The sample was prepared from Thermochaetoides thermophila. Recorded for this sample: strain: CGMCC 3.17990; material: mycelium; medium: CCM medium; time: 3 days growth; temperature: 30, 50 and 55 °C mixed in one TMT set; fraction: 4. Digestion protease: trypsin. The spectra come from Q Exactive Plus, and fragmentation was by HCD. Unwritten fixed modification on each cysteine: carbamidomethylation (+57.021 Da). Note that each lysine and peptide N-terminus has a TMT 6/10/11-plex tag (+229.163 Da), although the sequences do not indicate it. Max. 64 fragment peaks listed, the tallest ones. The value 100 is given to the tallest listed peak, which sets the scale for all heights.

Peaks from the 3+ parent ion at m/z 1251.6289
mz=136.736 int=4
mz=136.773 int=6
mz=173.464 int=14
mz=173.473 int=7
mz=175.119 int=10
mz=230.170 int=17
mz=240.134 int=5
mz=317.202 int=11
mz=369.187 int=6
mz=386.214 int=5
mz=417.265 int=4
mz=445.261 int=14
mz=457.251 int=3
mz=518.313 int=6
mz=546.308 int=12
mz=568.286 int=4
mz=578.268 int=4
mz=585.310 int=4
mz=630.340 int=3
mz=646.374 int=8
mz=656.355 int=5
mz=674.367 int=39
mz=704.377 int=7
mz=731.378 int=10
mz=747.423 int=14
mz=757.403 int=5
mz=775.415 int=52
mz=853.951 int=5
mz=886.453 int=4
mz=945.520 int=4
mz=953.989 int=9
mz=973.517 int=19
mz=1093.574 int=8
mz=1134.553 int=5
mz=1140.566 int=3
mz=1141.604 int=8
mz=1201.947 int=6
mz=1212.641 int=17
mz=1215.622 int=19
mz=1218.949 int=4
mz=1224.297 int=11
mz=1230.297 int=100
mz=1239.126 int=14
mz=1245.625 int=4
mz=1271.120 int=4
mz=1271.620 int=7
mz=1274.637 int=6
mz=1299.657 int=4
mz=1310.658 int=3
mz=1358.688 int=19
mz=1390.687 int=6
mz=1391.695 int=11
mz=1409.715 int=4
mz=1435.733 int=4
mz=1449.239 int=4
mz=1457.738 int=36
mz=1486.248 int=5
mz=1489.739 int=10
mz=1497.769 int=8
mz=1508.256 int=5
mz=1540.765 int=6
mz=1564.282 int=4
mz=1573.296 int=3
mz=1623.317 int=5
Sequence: SQTQTPTPAAPTATAEAEVAETGRPASAVM[Oxidation]QAPNR - good
Modified residues: oxidation on M30
Molecular formula: C153[13C]4H259N46[15N]O57S
Monoisotopic mass: 3751.8638 Da
Intensity explained: 72%
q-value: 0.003
Species: Chaetomium thermophilum
Measured neutral mass: 3751.865 Da
Cleavage: one end was not made by the enzyme
Assigned peaks:
- y1, 175.12
- cleaved tag, 230.17
- internal-PAA, 240.13
- b1, 317.20
- y3-NH3, 369.19
- y3, 386.21
- a2, 417.27
- b2, 445.26
- y4, 457.25
- a3, 518.31
- b3, 546.31
- y5-NH3, 568.29
- y5, 585.31
- a4, 646.37
- b4-H2O, 656.36
- b4, 674.37
- a5, 747.42
- b5-H2O, 757.40
- b5, 775.42
- a7, 945.52
- b7, 973.52
- y11-CH4SO, 1093.57
- b9, 1141.60
- b10, 1212.64
- precursor-CH4SO³⁺, 1230.30
- y25-CH4SO²⁺, 1239.13
- precursor-H2O³⁺, 1245.63
- y25²⁺, 1271.12
- y25²⁺ isotope, 1271.62
- y28-CH4SO²⁺, 1358.69
- y28²⁺, 1390.69
- y30-CH4SO²⁺, 1457.74
- y30²⁺, 1489.74